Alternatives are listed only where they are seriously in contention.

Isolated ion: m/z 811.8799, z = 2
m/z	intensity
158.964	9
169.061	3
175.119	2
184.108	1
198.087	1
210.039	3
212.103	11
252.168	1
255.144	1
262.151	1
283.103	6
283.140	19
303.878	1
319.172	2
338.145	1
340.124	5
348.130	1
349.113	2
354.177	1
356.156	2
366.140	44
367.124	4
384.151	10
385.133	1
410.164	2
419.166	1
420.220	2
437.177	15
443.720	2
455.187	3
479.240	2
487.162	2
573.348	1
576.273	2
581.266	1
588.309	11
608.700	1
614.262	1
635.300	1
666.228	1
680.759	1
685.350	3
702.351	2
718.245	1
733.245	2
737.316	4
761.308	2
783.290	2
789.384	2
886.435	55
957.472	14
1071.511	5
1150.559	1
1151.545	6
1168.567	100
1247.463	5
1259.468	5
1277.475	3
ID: AN(-nh3)NTAPNAPSNPATGSR
Est. probability: 0.55
Close rivals: ANN(-nh3)TAPNAPSNPATGSR (0.20)
Localization is not certain.
Peak annotations (top candidate): 169.061 is b2 | 175.119 is y1 | 184.108 is internal-PN-CO | 212.103 is internal-PN | 262.151 is y2 | 283.103 is b3 | 283.140 is internal-APN | 319.172 is y3 | 354.177 is internal-APNA | 356.156 is a4 | 366.140 is b4-H2O | 367.124 is b4-NH3 | 384.151 is b4 | 420.220 is y4 | 437.177 is b5-H2O | 443.720 is y9++ | 455.187 is b5 | 479.240 is y10++ | 576.273 is y12-NH3++ | 581.266 is internal-PNAPSN | 588.309 is y6 | 702.351 is y7 | 737.316 is b8 | 789.384 is y8 | 886.435 is y9 | 957.472 is y10 | 1071.511 is y11 | 1150.559 is y12-H2O | 1151.545 is y12-NH3 | 1168.567 is y12

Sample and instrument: The biological source of the sample is Candidatus Nitrosocaldus cavascurensis. Experimental condition: material: cell membrane fraction; medium: freshwater medium with 1 mM ammonium chloride and 1 mM pyruvate; setting: bioreactor batch culture at 68 °C, pH 7.0; extract: n-dodecyl-beta-D-maltoside solubilized membrane proteins, blue-native PAGE gel bands. Cleaved with trypsin. The instrument in this experiment was Q Exactive HF. The peak lists were processed by MaxQuant, which moves fragments of known charge to their 1+ m/z.